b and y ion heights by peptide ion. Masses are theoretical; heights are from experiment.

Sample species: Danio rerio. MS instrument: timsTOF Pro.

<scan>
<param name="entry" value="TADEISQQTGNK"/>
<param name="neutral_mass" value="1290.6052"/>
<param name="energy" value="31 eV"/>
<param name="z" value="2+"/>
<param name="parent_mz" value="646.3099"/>
<productMz>288.119 318.177 417.162 419.225 530.246 547.283 617.278 675.342 745.336 762.374 873.395 875.458 974.443 1004.501 1119.528 1190.565</productMz>
<relInt>33 21 33 36 28 25 13 19 11 100 7 32 8 3 16 26</relInt>
<annotation>"b3" "y3" "b4" "y4" "b5" "y5" "b6" "y6" "b7" "y7" "b8" "y8" "b9" "y9" "y10" "y11"</annotation>
</scan>

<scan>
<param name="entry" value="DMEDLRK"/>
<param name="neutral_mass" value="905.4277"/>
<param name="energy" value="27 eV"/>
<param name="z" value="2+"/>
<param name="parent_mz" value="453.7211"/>
<productMz>247.075 303.214 376.117 416.298 491.144 531.325 660.367 760.329 791.408</productMz>
<relInt>7 8 3 100 4 57 21 8 11</relInt>
<annotation>"b2" "y2" "b3" "y3" "b4" "y4" "y5" "b6" "y6"</annotation>
</scan>

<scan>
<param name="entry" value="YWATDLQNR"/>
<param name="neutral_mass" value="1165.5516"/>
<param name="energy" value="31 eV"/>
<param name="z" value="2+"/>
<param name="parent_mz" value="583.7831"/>
<productMz>289.162 350.150 417.220 421.187 522.235 530.305 645.331 746.379 817.416 1003.496</productMz>
<relInt>15 100 21 15 23 36 39 86 53 23</relInt>
<annotation>"y2" "b2" "y3" "b3" "b4" "y4" "y5" "y6" "y7" "y8"</annotation>
</scan>

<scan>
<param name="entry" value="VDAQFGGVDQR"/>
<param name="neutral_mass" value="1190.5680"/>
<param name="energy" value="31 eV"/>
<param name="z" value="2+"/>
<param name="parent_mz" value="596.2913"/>
<productMz>215.103 286.140 303.178 414.198 418.204 517.273 561.267 574.294 618.288 631.316 774.378 778.384 889.405 906.443 977.480 1092.507</productMz>
<relInt>19 25 100 37 38 22 14 67 40 95 19 61 36 8 7 10</relInt>
<annotation>"b2" "b3" "y2" "b4" "y3" "y4" "b5" "y5" "b6" "y6" "b8" "y7" "b9" "y8" "y9" "y10"</annotation>
</scan>

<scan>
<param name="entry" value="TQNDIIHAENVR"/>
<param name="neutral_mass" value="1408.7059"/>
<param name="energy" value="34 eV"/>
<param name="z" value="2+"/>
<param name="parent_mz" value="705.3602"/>
<productMz>230.114 344.156 388.230 459.183 517.273 572.267 588.310 685.352 725.369 822.410 838.453 893.448 951.537 1066.564 1180.607 1235.601</productMz>
<relInt>15 30 33 57 32 37 72 27 46 11 100 17 13 28 25 6</relInt>
<annotation>"b2" "b3" "y3" "b4" "y4" "b5" "y5" "b6" "y6" "b7" "y7" "b8" "y8" "y9" "y10" "b11"</annotation>
</scan>

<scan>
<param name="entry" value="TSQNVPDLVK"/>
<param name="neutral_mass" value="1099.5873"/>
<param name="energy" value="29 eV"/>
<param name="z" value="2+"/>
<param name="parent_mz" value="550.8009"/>
<productMz>189.087 246.181 317.146 359.265 431.188 474.292 530.257 571.345 627.310 670.413 742.337 784.456 855.421 912.515 954.489 999.547</productMz>
<relInt>1 2 3 2 8 7 12 100 3 27 3 40 3 11 1 3</relInt>
<annotation>"b2" "y2" "b3" "y3" "b4" "y4" "b5" "y5" "b6" "y6" "b7" "y7" "b8" "y8" "b9" "y9"</annotation>
</scan>

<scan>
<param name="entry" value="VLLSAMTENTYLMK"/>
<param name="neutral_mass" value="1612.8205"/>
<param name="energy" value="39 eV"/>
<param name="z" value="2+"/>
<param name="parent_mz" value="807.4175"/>
<productMz>213.160 278.153 326.244 391.237 413.276 484.313 554.301 615.353 655.348 716.401 769.391 845.444 898.434 959.487 999.482 1060.534 1130.522 1201.559 1223.598 1288.591 1336.682 1401.675 1514.759</productMz>
<relInt>8 4 5 8 3 6 21 10 1 6 19 4 4 1 100 1 72 11 4 23 2 24 2</relInt>
<annotation>"b2" "y2" "b3" "y3" "b4" "b5" "y4" "b6" "y5" "b7" "y6" "b8" "y7" "b9" "y8" "b10" "y9" "y10" "b11" "y11" "b12" "y12" "y13"</annotation>
</scan>

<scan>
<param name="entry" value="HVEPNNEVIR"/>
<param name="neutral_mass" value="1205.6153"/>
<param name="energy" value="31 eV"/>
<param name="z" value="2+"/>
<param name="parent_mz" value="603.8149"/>
<productMz>237.135 366.177 387.271 463.230 516.314 691.316 744.400 820.358 841.453 919.427 970.495 1032.511 1069.564</productMz>
<relInt>83 34 83 58 19 89 45 55 100 53 94 19 85</relInt>
<annotation>"b2" "b3" "y3" "b4" "y4" "b6" "y6" "b7" "y7" "b8" "y8" "b9" "y9"</annotation>
</scan>

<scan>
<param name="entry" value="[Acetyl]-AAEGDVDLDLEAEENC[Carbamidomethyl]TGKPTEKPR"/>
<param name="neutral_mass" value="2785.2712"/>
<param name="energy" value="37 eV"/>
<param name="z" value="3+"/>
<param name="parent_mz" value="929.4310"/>
<productMz>314.135 371.156 400.267 456.767 486.183 529.309 585.251 587.306 644.327 700.278 727.410 808.888 813.362 873.410 928.389 929.952 987.465 1013.574 1044.007 1101.521 1151.055 1208.568 1237.079 1337.119</productMz>
<relInt>100 36 20 51 67 20 65 15 14 45 72 81 40 57 9 71 28 14 44 41 61 42 66 14</relInt>
<annotation>"b3" "b4" "y3" "y8^2+" "b5" "y4" "b6" "y10^2+" "y11^2+" "b7" "y6" "y14^2+" "b8" "y15^2+" "b9" "y16^2+" "y17^2+" "y9" "y18^2+" "y19^2+" "y20^2+" "y21^2+" "y22^2+" "y24^2+"</annotation>
</scan>

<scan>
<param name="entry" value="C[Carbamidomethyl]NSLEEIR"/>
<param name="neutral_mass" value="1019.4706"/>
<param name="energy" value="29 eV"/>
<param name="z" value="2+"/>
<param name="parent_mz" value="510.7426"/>
<productMz>275.081 288.203 362.113 417.246 546.288 659.372 746.404 846.366 860.447</productMz>
<relInt>9 33 40 86 100 58 80 40 56</relInt>
<annotation>"b2" "y2" "b3" "y3" "y4" "y5" "y6" "b7" "y7"</annotation>
</scan>

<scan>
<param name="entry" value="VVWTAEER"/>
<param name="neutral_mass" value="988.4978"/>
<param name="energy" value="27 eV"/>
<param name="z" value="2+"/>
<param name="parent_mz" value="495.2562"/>
<productMz>304.162 385.223 433.204 504.241 557.308 605.289 791.368 890.437</productMz>
<relInt>20 18 25 50 32 94 100 24</relInt>
<annotation>"y2" "b3" "y3" "y4" "b5" "y5" "y6" "y7"</annotation>
</scan>

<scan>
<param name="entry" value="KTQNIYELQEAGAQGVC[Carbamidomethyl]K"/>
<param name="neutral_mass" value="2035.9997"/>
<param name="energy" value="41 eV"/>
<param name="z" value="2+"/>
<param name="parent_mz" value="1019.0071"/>
<productMz>307.143 358.208 406.212 463.233 472.251 585.336 591.292 662.329 719.350 748.399 790.388 877.441 919.430 990.525 1047.489 1118.584 1160.573 1247.627 1289.615 1452.679</productMz>
<relInt>74 50 40 60 100 50 44 46 45 91 16 33 11 16 63 11 22 23 13 48</relInt>
<annotation>"y2" "b3" "y3" "y4" "b4" "b5" "y5" "y6" "y7" "b6" "y8" "b7" "y9" "b8" "y10" "b9" "y11" "b10" "y12" "y13"</annotation>
</scan>

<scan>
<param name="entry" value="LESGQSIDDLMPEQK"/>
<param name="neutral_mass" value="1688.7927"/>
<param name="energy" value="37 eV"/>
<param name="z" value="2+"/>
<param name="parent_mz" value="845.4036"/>
<productMz>243.134 275.171 330.166 387.187 404.214 501.267 515.246 602.278 632.307 715.362 745.391 830.389 860.418 945.416 975.445 1058.500 1088.529 1175.561 1189.541 1360.641 1447.673</productMz>
<relInt>100 51 71 55 51 56 55 12 58 95 81 45 96 14 12 30 78 60 33 29 19</relInt>
<annotation>"b2" "y2" "b3" "b4" "y3" "y4" "b5" "b6" "y5" "b7" "y6" "b8" "y7" "b9" "y8" "b10" "y9" "y10" "b11" "y12" "y13"</annotation>
</scan>

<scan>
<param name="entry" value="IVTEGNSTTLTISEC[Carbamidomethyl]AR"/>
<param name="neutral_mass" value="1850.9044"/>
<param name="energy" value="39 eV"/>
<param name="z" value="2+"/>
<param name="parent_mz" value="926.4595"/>
<productMz>246.156 314.207 406.187 443.250 500.271 535.229 614.314 622.261 701.346 735.345 802.394 836.393 903.442 949.477 1016.526 1050.525 1117.573 1151.573 1238.604 1409.669</productMz>
<relInt>10 26 67 34 56 45 47 100 44 59 34 33 67 20 53 25 19 22 27 33</relInt>
<annotation>"y2" "b3" "y3" "b4" "b5" "y4" "b6" "y5" "b7" "y6" "b8" "y7" "b9" "y8" "b10" "y9" "b11" "y10" "y11" "y13"</annotation>
</scan>